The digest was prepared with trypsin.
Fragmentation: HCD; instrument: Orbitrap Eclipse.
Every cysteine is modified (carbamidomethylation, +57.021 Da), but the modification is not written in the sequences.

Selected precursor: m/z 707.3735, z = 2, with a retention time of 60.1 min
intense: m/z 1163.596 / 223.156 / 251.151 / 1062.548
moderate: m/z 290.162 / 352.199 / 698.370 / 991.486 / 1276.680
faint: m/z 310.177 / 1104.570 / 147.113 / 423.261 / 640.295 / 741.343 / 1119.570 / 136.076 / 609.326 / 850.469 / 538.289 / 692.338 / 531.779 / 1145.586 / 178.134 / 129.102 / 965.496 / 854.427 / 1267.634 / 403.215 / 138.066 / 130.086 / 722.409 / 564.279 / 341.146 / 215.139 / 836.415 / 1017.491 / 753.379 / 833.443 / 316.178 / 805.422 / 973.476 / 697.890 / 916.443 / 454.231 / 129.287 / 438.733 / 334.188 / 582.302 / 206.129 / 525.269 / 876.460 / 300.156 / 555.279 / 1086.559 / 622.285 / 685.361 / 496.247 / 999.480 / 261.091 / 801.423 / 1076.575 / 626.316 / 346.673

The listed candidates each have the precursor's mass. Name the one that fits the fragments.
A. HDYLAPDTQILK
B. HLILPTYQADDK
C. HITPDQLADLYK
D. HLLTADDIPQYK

C, that is, HITPDQLADLYK. Per candidate, the matched b and y ions number 3 for A, 6 for B, 26 for C and 8 for D.

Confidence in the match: confident, 99%
Explained peaks: y(1)-H2O at 129.102; y(1)-NH3 at 130.086; imm(Y) at 136.076; y(1) at 147.113; internal-IT at 215.139; a(2) at 223.156; b(2) at 251.151; internal-LAD at 300.156; y(2) at 310.177; b(3)-H2O at 334.188; internal-PDQ at 341.146; b(6)++ at 346.673; b(3) at 352.199; b(7)++ at 403.215; y(3) at 423.261; b(8)++ at 438.733; internal-PDQL at 454.231; b(9)++ at 496.247; internal-PDQLA at 525.269; y(9)++ at 531.779; y(4) at 538.289; b(5) at 564.279; y(10)++ at 582.302; y(5) at 609.326; internal-PDQLAD at 640.295; b(6) at 692.338; precursor-H2O++ at 698.370; y(6) at 722.409; b(7) at 805.422; y(7)-NH3 at 833.443; y(7) at 850.469; b(8) at 876.460; y(8) at 965.496; b(9)-H2O at 973.476; b(9) at 991.486; y(9) at 1062.548; a(10) at 1076.575; b(10)-H2O at 1086.559; b(10) at 1104.570; y(10)-H2O at 1145.586; y(10) at 1163.596; b(11) at 1267.634; y(11) at 1276.680